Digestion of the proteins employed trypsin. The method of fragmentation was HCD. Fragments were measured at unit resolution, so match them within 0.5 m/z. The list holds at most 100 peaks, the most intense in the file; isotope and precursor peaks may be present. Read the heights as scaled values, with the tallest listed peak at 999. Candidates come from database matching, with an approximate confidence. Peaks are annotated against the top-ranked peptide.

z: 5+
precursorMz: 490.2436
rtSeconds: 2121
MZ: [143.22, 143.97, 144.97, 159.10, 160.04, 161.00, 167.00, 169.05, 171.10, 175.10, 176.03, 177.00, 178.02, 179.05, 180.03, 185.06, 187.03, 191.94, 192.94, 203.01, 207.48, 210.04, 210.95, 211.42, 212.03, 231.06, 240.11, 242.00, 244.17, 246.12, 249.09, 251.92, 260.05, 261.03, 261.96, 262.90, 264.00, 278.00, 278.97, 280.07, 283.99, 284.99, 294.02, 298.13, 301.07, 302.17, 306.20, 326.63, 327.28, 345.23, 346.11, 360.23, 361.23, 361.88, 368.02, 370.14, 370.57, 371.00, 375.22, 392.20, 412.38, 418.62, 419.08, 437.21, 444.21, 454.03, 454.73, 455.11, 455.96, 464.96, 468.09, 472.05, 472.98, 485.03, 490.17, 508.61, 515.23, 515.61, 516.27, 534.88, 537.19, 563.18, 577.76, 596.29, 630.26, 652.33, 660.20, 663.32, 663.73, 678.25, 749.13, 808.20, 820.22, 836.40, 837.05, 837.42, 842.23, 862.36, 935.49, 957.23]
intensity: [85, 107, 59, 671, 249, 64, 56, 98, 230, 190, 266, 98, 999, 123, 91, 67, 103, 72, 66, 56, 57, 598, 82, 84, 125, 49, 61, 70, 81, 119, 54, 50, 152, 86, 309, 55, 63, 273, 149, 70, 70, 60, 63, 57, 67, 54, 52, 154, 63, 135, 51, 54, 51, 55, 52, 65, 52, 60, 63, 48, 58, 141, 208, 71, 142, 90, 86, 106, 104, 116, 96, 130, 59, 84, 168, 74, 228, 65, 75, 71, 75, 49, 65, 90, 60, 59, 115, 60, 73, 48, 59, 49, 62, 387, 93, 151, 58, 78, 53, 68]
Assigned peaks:
- y(1), 175.10
- y(2), 246.12
- y(3), 345.23
- y(4), 444.21
- y(5), 515.23
- y(6), 652.33
- y(6)^2+, 326.63
- y(8), 836.40
- y(9), 935.49
- b(2), 187.03
- b(2)-H2O, 169.05
- a(2), 159.10
Ranked matches: {"SVDDYH(cam)EC(cam)HLAKVPSHAVVAR": 0.40, "SVDD(cam)YHEC(cam)HLAKVPSHAVVAR": 0.10, "SVDDYHEC(cam)H(cam)LAKVPSHAVVAR": 0.05}
The fragments leave the site open.